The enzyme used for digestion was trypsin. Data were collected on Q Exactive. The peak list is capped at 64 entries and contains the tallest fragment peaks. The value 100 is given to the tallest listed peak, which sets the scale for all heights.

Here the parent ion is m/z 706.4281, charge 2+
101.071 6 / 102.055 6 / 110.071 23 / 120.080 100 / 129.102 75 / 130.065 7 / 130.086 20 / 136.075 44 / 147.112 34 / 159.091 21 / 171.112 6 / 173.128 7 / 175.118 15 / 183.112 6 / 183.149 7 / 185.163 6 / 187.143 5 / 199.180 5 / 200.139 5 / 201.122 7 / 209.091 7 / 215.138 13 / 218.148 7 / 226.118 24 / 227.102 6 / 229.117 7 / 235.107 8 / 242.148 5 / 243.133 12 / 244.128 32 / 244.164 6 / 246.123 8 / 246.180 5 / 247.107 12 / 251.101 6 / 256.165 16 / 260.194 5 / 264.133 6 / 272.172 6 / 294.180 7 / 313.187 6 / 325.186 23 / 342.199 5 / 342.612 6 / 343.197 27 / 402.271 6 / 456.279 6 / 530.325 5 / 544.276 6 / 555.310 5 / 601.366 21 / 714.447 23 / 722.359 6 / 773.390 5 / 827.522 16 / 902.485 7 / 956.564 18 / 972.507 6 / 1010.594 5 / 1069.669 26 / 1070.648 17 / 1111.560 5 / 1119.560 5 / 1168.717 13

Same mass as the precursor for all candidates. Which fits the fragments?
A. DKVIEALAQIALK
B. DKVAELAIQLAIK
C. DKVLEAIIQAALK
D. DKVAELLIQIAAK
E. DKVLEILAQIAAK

Result: E, DKVLEILAQIAAK. How many b and y ions match? 9 for A, 6 for B, 12 for C, 9 for D and 14 for E.

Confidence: near certain
What each peak is:
mz,ion
101.071,Imm-Q
102.055,Imm-E
129.102,y_1-H2O
130.086,y_1-NH3
147.112,y_1
200.139,y_2-H2O
201.122,y_2-NH3
218.148,y_2
226.118,b_2-H2O
227.102,b_2-NH3
244.128,b_2
256.165,internal IAA
313.187,internal LAQ
325.186,b_3-H2O
342.199,internal VLE
343.197,b_3
402.271,y_4
456.279,b_4
530.325,y_5
601.366,y_6
714.447,y_7
827.522,y_8
956.564,y_9
1010.594,b_9
1069.669,y_10
1168.717,y_11